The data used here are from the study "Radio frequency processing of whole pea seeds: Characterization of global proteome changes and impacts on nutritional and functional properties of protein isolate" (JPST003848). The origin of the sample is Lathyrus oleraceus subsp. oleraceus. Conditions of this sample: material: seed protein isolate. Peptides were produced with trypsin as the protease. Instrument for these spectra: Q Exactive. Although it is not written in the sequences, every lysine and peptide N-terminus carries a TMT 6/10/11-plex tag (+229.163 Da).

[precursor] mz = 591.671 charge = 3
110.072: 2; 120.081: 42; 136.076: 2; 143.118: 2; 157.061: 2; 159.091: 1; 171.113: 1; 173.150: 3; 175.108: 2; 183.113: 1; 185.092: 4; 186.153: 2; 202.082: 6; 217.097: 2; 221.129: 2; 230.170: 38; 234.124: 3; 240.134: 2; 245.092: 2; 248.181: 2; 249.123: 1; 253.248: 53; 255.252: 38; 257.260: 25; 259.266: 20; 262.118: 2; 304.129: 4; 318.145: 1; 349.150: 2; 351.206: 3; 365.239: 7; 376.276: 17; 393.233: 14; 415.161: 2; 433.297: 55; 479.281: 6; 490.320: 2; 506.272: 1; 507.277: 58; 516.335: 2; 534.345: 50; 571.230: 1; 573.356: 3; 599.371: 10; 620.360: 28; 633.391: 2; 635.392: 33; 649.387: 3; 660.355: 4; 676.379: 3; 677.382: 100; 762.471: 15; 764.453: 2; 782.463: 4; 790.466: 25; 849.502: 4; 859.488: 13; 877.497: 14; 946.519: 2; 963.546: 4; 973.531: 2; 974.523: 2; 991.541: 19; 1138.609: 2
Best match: YNLGLSNFTTGK (confident)
Elemental formula: C75[13C]8H131N17[15N]2O23 | Share of listed intensity explained: 75% | Measured neutral mass: 1771.991 Da
Fragment assignments: 120.081 is F immonium, 136.076 is Y immonium, 143.118 is int LG-CO, 171.113 is int LG, 202.082 is int SN, 221.129 is int FT-CO, 230.170 is intact tag, 234.124 is int NF-CO, 249.123 is int FT, 262.118 is int NF, 349.150 is int SNF, 365.239 is a1, 376.276 is y1, 393.233 is b1, 433.297 is y2, 479.281 is a2, 507.277 is b2, 516.335 is y3-H2O, 534.345 is y3, 620.360 is b3, 635.392 is y4, 649.387 is a4, 660.355 is b4-NH3, 677.382 is b4, 762.471 is a5, 764.453 is y5-H2O, 782.463 is y5, 790.466 is b5, 849.502 is a6, 859.488 is b6-H2O, 877.497 is b6, 963.546 is a7, 973.531 is b7-H2O, 974.523 is b7-NH3, 991.541 is b7, 1138.609 is b8